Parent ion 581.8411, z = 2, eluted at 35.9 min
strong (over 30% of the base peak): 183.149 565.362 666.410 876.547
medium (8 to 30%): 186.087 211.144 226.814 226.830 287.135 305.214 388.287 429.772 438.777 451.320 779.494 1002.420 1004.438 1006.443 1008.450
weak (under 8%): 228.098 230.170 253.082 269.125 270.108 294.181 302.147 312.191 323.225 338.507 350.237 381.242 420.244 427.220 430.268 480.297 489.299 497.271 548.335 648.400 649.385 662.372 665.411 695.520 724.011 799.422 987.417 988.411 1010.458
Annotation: 183.149 (internal-PI-CO), 186.087 (b2), 211.144 (internal-PI), 269.125 (b3-H2O), 270.108 (b3-NH3), 287.135 (b3), 294.181 (internal-TPI-H2O), 305.214 (cleaved tag), 312.191 (internal-TPI), 381.242 (y4-H2O++), 429.772 (y5-H2O++), 430.268 (y5-NH3++), 438.777 (y5++), 451.320 (y1), 480.297 (y6-H2O++), 489.299 (y6++), 497.271 (b5), 548.335 (y2-NH3), 565.362 (y2), 648.400 (y3-H2O), 649.385 (y3-NH3), 666.410 (y3), 779.494 (y4), 876.547 (y5)
Rank 1: NATPITNK(+304.21) [high]
Modified residues: a TMTpro tag on K8
Elemental formula: C44[13C]7H88N12[15N]2O16
Precursor error: -0.2 ppm
Share of listed intensity explained: 72%
Neutral mass: 1161.668 Da
Order not fixed by the main ion series: N1-A2

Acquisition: The sample was digested using trypsin. Mass spectrometer used: Orbitrap Fusion Lumos.